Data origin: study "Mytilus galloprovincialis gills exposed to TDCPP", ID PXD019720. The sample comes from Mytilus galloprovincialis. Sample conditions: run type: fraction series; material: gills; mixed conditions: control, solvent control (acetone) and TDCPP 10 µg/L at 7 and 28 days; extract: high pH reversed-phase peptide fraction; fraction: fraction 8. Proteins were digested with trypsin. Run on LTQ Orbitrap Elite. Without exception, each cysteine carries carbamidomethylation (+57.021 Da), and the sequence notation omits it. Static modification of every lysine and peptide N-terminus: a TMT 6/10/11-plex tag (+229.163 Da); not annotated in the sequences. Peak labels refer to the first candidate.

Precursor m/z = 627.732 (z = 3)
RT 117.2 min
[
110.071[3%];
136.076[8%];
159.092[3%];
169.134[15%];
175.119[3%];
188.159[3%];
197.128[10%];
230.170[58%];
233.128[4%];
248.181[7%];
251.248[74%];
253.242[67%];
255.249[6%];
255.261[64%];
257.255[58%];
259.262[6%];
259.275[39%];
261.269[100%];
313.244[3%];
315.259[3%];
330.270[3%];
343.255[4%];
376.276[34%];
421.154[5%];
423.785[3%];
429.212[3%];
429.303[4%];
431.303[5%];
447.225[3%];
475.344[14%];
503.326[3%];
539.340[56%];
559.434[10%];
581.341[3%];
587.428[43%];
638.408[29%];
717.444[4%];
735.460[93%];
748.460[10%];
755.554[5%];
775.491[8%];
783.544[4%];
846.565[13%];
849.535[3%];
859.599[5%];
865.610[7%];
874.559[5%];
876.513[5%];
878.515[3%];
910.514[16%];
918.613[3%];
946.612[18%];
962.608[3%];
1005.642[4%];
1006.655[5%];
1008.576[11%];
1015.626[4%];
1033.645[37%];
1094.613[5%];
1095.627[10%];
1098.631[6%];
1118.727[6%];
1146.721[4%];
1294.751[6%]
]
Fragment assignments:
376.276: y1 +K
539.340: y2 +Y
638.408: y3 +V
735.460: y4 +P
1098.631: y7 +YSI
1294.751: y9 +PV
587.428: b1 +K
783.544: b3 +PV
946.612: b4 +Y
1033.645: b5 +S
1146.721: b6 +I
1015.626: b5-H2O
559.434: a1
755.554: a3
918.613: a4
1118.727: a6
447.225: PVYS internal
136.076: Y immonium
230.170: tag ion
Proposed sequence: KPVYSIPVYK
Probability: 0.99
Elemental formula: C83[13C]12H152N15[15N]3O20
Calculated mass: 1880.1744 Da
Share of listed intensity explained: 40%
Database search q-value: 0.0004
Protein: Uncharacterized protein (MGAL_10B081893, A0A8B6C383)
Protein positions: 463-472
Precursor neutral mass: 1880.174 Da